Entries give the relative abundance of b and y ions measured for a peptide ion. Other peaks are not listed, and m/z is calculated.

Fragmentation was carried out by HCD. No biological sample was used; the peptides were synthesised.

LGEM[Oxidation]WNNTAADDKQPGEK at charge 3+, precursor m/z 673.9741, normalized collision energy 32
147.1128 0.250 <y1>
171.1128 0.190 <b2>
276.1554 0.030 <y2>
300.1554 0.150 <b3>
333.1768 0.060 <y3>
343.6952 0.040 <y6++>
401.2087 0.090 <y7++>
430.2296 1.000 <y4>
447.1908 0.140 <b4>
494.2407 0.120 <y9++>
529.7593 0.110 <y10++>
558.2882 0.110 <y5>
580.2831 0.100 <y11++>
633.2701 0.060 <b5>
637.3046 0.160 <y12++>
694.3260 0.250 <y13++>
747.3130 0.350 <b6>
787.3657 0.310 <y14++>
801.4101 0.160 <y7>
844.3727 0.030 <b15++>
860.8834 0.120 <y15++>
916.4371 0.240 <y8>
925.4047 0.040 <y16++>
953.9154 0.170 <y17++>
987.4742 0.310 <y9>
1058.5112 0.200 <y10>
1159.5590 0.080 <y11>
1273.6019 0.050 <y12>

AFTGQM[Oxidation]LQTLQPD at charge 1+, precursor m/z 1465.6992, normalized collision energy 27
505.2405 0.230 <b5>
652.2759 0.660 <b6>
701.3464 0.340 <y6>
765.3600 0.950 <b7>
893.4186 0.980 <b8>
994.4662 0.810 <b9>
1089.5245 1.000 <y9>
1107.5503 0.870 <b10>
1235.6089 0.850 <b11>

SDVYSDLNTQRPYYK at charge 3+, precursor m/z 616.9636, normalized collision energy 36
147.1128 0.310 <y1>
203.0663 1.000 <b2>
302.1347 0.290 <b3>
310.1761 0.330 <y2>
427.7296 0.010 <y6++>
465.1980 0.050 <b4>
473.2395 0.070 <y3>
478.2534 0.030 <y7++>
535.2749 0.120 <y8++>
570.2922 0.280 <y4>
591.8170 0.300 <y9++>
649.3304 0.190 <y10++>
688.8257 0.010 <b12++>
692.8464 0.490 <y11++>
726.3933 0.200 <y5>
774.3781 0.300 <y12++>
823.9123 0.030 <y13++>
854.4519 0.230 <y6>
955.4996 0.410 <y7>
1069.5425 0.530 <y8>
1182.6266 0.180 <y9>
1297.6536 0.120 <y10>
1384.6855 0.170 <y11>

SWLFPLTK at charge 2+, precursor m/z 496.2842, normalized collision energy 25
147.1128 0.010 <y1>
248.1605 0.020 <y2>
274.1186 0.720 <b2>
387.2027 0.100 <b3>
452.7682 0.040 <y7++>
458.2973 0.210 <y4>
534.2711 0.010 <b4>
605.3657 0.370 <y5>
718.4498 1.000 <y6>

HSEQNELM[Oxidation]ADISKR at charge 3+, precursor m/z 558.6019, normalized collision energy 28
175.1190 0.143 <y1>
225.0982 0.171 <b2>
252.1686 0.114 <y4++>
298.6248 0.086 <b5++>
303.2139 0.029 <y2>
309.6821 0.057 <y5++>
345.2007 0.143 <y6++>
354.1408 0.086 <b3>
363.1461 0.486 <b6++>
390.2459 0.229 <y3>
418.7184 0.371 <y7++>
419.6881 0.257 <b7++>
475.2604 0.257 <y8++>
482.1994 0.171 <b4>
493.2058 0.229 <b8++>
503.3300 0.286 <y4>
539.7817 0.057 <y9++>
596.2423 0.343 <b5>
596.8032 0.057 <y10++>
618.3569 0.428 <y5>
660.8325 0.057 <y11++>
689.3940 0.943 <y6>
725.2849 1.000 <b6>
768.8698 0.428 <y13++>
836.4294 0.771 <y7>
838.3690 0.400 <b7>
949.5135 0.114 <y8>
985.4044 0.057 <b8>
1171.4684 0.057 <b10>

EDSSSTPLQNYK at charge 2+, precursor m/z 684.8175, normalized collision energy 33
147.1128 0.050 <y1>
245.0768 0.150 <b2>
310.1761 0.070 <y2>
332.1089 0.040 <b3>
381.7109 0.090 <y6++>
419.1409 0.010 <b4>
424.2191 0.180 <y3>
432.2347 0.020 <y7++>
552.2776 0.120 <y4>
665.3617 0.080 <y5>
762.4145 1.000 <y6>
863.4622 0.220 <y7>
950.4942 0.180 <y8>
1037.5262 0.090 <y9>
1124.5582 0.090 <y10>

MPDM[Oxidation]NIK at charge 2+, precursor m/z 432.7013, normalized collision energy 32
147.1128 0.150 <y1>
229.1005 0.010 <b2>
260.1969 0.040 <y2>
367.1811 1.000 <y6++>
374.2398 0.070 <y3>
521.2752 0.180 <y4>
605.2058 0.020 <b5>
636.3021 0.380 <y5>
733.3549 0.680 <y6>